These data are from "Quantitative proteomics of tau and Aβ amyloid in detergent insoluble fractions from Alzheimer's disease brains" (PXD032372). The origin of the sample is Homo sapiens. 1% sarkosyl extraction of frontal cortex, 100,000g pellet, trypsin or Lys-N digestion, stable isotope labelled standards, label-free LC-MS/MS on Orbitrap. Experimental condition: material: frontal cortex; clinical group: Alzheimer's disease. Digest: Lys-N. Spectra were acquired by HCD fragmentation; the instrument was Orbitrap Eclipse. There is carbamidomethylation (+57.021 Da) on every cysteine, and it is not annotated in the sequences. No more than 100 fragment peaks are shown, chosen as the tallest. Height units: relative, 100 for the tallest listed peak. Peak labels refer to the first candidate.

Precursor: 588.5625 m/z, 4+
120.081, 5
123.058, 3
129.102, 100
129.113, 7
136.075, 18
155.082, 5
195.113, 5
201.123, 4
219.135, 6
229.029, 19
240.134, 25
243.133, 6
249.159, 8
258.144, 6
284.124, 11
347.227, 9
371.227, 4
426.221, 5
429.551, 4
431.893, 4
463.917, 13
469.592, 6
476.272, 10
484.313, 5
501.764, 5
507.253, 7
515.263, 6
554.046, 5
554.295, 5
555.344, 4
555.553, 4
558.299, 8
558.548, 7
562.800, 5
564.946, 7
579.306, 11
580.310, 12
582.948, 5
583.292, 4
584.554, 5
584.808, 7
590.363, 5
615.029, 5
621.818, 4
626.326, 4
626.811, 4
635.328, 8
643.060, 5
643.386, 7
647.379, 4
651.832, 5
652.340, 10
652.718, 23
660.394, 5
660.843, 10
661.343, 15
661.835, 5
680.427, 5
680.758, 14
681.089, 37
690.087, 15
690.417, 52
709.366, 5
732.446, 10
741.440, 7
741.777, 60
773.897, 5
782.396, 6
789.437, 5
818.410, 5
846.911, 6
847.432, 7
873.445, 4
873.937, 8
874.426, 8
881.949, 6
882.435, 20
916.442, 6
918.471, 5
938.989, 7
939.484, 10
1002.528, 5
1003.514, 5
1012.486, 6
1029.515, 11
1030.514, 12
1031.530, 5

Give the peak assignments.
219.135 (y2), 347.227 (y3), 476.272 (y4), 660.394 (y6), 789.437 (y7), 918.471 (y8), 916.442 (b8), 1029.515 (b9), 515.263 (b9++), 579.306 (b10++), 660.843 (b11++), 881.949 (b15++), 201.123 (y2-H2O), 1002.528 (y17-NH3++), 1012.486 (b9-NH3), 651.832 (b11-H2O++), 873.445 (b15-NH3++), 129.113 (R immonium), 136.075 (Y immonium), 661.343 (b11++ iso1), 1030.514 (b9 iso1)

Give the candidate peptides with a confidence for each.
1. KAMREENGLKYIEEAIEKLS | 0.99

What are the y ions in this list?
y2, y3, y4, y6, y7 and y8.

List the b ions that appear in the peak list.
b8, b9, b10, b11 and b15.

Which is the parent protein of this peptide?
Glutamine synthetase (GLUL, P15104), residues 259 to 278.

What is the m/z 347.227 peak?
Ion y3 is the peak at m/z 347.227: the last 3 residues (KLS), charge 1+.